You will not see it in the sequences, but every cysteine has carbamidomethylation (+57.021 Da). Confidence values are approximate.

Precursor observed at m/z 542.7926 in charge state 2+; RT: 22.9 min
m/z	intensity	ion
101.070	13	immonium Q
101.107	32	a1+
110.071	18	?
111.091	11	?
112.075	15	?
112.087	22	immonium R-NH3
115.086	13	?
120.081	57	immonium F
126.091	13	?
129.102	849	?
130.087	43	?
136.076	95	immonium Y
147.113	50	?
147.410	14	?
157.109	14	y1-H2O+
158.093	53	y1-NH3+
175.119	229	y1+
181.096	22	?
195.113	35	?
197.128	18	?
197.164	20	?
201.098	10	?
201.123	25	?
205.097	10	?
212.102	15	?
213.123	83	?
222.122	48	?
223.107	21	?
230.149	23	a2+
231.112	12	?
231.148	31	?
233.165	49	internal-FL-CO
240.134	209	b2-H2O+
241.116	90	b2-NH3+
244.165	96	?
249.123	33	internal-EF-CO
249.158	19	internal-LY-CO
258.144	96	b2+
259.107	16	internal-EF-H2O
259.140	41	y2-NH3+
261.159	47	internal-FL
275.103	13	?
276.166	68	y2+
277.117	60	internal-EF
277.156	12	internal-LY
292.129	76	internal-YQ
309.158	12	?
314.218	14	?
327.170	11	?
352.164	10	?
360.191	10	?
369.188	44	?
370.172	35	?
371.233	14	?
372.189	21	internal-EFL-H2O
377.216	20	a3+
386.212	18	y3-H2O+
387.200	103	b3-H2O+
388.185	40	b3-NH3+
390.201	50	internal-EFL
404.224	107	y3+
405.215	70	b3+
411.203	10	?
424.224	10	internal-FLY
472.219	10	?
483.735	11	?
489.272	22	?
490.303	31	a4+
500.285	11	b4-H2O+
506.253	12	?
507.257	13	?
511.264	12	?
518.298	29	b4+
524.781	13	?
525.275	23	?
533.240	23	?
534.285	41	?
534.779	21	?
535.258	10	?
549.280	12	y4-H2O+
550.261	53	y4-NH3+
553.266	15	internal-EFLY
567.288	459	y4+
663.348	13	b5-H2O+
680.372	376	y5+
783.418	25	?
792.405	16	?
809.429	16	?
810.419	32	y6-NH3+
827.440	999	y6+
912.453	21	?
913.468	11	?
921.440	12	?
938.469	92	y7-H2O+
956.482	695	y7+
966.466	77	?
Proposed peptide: KEFLYQTR (confident, 99%)
Elemental formula: C50H77N13O14
Error: -0.6 ppm
Cleavages seen: 7 of 7
Neutral mass: 1083.571 Da
Stretches of unproven order: none

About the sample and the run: The sample: run type: standard. Method used for fragmentation: HCD. The sample consists of synthetic peptides.